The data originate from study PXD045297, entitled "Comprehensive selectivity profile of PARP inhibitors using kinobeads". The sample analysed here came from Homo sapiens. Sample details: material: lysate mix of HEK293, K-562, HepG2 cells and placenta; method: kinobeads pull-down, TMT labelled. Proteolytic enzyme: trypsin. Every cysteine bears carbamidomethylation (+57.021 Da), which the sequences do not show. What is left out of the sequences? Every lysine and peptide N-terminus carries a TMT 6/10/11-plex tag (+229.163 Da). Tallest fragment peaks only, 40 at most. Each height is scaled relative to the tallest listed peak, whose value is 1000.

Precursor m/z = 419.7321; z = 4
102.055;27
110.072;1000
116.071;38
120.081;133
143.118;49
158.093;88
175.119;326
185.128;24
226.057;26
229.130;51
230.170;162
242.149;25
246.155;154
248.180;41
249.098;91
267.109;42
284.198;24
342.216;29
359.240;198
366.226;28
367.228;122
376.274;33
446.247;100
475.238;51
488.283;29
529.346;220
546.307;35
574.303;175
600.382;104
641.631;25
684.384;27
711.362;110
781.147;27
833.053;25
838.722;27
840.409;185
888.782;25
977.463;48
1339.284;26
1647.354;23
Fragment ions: 175.119 = y1, 246.155 = y2, 359.240 = y3, 529.346 = y5, 600.382 = y6, 446.247 = b2, 574.303 = b3, 711.362 = b4, 840.409 = b5, 977.463 = b6, 158.093 = y1-NH3, 229.130 = y2-NH3, 342.216 = y3-NH3, 546.307 = a3, 185.128 = internal-LA, 242.149 = internal-AGL, 249.098 = internal-HE-H2O, 267.109 = internal-HE, 284.198 = internal-GLL, 102.055 = imm E, 110.072 = imm H, 230.170 = tag ion
Proposed peptide: SEQHEHVAGLLAR
Match probability: 99%
Mods: only the fixed ones
Theoretical neutral mass: 1674.9005 Da
Precursor error: -0.7 ppm
Backbone bonds with an ion: 10 of 12
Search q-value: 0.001
Organism: Homo sapiens